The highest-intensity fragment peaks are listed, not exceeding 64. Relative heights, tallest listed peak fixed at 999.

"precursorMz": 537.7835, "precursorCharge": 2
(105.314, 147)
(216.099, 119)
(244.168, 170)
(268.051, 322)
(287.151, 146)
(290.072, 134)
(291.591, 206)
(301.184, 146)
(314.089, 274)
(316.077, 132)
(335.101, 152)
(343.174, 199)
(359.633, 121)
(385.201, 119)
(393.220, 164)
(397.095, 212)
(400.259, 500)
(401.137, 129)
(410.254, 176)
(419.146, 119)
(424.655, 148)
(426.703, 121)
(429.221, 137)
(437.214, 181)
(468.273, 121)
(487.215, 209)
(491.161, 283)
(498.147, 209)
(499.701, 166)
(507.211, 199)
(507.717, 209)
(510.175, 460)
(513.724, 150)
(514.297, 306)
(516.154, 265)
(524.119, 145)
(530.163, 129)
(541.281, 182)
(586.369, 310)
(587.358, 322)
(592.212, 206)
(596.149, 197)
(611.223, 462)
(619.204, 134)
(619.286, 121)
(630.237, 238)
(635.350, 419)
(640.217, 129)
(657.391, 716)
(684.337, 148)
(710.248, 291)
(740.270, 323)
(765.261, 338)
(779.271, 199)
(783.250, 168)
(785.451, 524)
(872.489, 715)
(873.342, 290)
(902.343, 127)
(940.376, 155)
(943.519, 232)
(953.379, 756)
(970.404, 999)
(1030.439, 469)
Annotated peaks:
ion	m/z
y2	244.168
y3	301.184
y4	400.259
y7	657.391
y9	785.451
y10	872.489
y11	943.519
Sequences that fit:
1. MASGAASVVGPK - 99%
Mods: none | Theoretical neutral mass: 1073.5539 Da | Matched intensity: 18% | Backbone bonds with an ion: 7 of 11

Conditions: Protein digestion was performed with trypsin. The instrument in this experiment was timsTOF Pro.